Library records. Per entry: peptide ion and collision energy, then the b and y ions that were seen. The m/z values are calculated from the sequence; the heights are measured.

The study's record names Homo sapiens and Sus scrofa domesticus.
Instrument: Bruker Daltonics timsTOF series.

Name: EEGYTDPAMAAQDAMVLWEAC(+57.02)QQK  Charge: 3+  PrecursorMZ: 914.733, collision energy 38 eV
259.092 561 b2
479.177 133 b4
531.755 989 y8^2
563.261 999 y4
580.225 475 b5
581.290 590 y9^2
634.298 571 y5
646.810 742 y10^2
695.252 238 b6
763.340 827 y6
803.871 599 y13^2
863.342 381 b8
949.420 685 y7
994.382 475 b9
1062.504 571 y8
1065.419 485 b10
1161.572 390 y9
1292.613 495 y10
1450.579 361 b14
1478.677 333 y12

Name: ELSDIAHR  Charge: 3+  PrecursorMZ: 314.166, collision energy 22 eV
192.111 21 y3^2
248.653 127 y4^2
306.167 73 y5^2
312.178 74 y2
349.683 112 y6^2
383.215 999 y3
496.299 301 y4
611.326 214 y5
698.358 74 y6

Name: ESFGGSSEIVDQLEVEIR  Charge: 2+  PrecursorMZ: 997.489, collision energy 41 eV
417.246 648 y3
478.193 768 b5
516.314 527 y4
645.357 527 y5
758.441 110 y6
886.499 230 y7
894.384 999 b9
993.452 263 b10
1001.526 538 y8
1100.595 483 y9
1429.753 615 y12

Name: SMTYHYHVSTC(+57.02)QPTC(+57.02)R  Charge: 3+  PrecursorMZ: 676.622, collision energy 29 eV
219.080 316 b2
320.127 637 b3
436.197 373 y3
460.690 511 b7^2
461.697 310 y7^2
483.191 649 b4
510.224 109 b8^2
533.250 999 y4
604.264 517 b10^2
661.309 368 y5
748.308 379 b12^2
821.339 121 y6
854.870 477 y13^2
905.393 431 y14^2
920.372 57 b7
1009.419 149 y8
1106.472 425 b9
1108.487 270 y9

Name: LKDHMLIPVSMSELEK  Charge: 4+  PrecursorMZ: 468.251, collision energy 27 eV
276.155 504 y2
389.239 558 y3
494.272 450 b4
518.282 540 y4
605.314 999 y5
625.313 288 b5
736.355 387 y6
738.397 567 b6
823.387 405 y7
851.481 540 b7
922.455 90 y8

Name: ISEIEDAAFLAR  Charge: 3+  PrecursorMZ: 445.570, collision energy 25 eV
246.156 688 y2
330.166 443 b3
359.240 858 y3
443.250 471 b4
506.309 999 y4
577.346 933 y5
648.383 622 y6
687.320 396 b6
763.410 452 y7
892.452 377 y8

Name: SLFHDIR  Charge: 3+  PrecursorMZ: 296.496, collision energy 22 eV
270.648 850 y4^2
288.203 999 y2
344.182 276 y5^2
403.230 844 y3
540.289 524 y4
687.357 164 y5

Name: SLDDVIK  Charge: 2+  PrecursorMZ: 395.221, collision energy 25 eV
201.123 314 b2
260.197 366 y2
359.265 417 y3
474.292 469 y4
589.319 999 y5
702.403 227 y6

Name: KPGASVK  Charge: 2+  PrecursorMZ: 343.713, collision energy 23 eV
333.213 168 y3
354.214 176 b4
404.250 250 y4
441.246 165 b5
461.272 123 y5
540.314 133 b6
558.325 999 y6